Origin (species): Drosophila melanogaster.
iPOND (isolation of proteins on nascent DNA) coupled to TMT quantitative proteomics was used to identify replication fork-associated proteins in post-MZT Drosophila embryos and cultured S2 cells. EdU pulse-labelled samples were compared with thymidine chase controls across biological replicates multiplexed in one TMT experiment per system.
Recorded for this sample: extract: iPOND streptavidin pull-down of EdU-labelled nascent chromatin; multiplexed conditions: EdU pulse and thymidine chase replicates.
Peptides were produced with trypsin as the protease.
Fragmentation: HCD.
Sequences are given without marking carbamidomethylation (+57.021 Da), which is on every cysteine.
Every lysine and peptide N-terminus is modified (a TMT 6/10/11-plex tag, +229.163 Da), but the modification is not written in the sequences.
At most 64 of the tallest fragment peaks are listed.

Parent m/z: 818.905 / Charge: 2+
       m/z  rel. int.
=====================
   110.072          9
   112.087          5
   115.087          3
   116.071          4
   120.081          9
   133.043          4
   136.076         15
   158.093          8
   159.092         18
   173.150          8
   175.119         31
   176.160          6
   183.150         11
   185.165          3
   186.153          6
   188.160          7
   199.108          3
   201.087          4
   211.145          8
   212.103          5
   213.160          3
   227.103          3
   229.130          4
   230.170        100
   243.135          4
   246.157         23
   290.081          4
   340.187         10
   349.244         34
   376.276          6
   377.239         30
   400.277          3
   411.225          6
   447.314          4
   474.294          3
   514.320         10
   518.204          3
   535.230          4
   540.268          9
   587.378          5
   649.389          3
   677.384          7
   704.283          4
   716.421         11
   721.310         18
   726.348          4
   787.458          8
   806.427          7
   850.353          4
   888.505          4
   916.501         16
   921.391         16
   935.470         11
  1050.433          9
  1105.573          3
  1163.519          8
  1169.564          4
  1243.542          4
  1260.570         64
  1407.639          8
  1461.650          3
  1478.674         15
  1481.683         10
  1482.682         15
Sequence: FPLEAEWCEAR, 99%
Modified residues: only the fixed ones; Elemental formula: C71[13C]4H110N17[15N]O21S; Bond coverage: 9 of 10; Source protein: NADH dehydrogenase [ubiquinone] 1 alpha subcomplex subunit 10, mitochondrial (ND-42, P91929); Observed mass: 1635.795 Da; Residues whose order the peaks leave open: C8-E9
Interpreted peaks:
112.09 imm R-NH3
120.08 imm F
133.04 imm C(cam)
158.09 y1-NH3
159.09 imm W
175.12 y1
183.15 int. PL-CO
201.09 int. EA
211.15 int. PL
229.13 y2-NH3
230.17 tag ion
243.14 int. LE
246.16 y2
290.08 int. CE
340.19 int. PLE
349.24 a1
377.24 b1
411.23 int. PLEA
474.29 b2
518.20 y4-NH3
535.23 y4
540.27 int. PLEAE
587.38 b3
704.28 y5-NH3
716.42 b4
721.31 y5
726.35 int. PLEAEW
787.46 b5
850.35 y6
888.51 a6
916.50 b6
921.39 y7
1050.43 y8
1163.52 y9
1243.54 y10-NH3
1260.57 y10